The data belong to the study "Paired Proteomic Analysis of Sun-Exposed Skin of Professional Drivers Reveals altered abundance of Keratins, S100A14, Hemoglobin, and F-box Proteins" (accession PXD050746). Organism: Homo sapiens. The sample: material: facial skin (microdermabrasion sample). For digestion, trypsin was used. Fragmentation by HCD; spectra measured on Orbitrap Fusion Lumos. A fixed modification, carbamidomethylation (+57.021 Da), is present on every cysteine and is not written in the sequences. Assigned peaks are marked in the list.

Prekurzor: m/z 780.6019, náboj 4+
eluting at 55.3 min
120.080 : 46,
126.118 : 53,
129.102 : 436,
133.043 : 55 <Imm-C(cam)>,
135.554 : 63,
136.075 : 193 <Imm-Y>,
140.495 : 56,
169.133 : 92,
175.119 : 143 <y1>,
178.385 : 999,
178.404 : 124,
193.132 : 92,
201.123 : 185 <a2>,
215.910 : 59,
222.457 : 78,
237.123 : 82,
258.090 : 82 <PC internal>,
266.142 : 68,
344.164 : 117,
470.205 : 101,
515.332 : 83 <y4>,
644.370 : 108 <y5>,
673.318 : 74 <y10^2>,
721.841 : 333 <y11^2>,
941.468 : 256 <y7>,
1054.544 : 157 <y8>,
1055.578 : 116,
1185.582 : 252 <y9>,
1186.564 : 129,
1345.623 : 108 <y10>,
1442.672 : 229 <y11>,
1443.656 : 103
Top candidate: DLKPVCGDDGQTYNNPCMLCHENLIR
Chance of being right: 90%
Modifications: only the fixed ones
Chemical formula: C128H203N39O44S4
Theoretical neutral mass: 3118.3729 Da
Explained intensity: 45%
Cleavages seen: 8 of 25
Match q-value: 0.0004
Taxon: Homo sapiens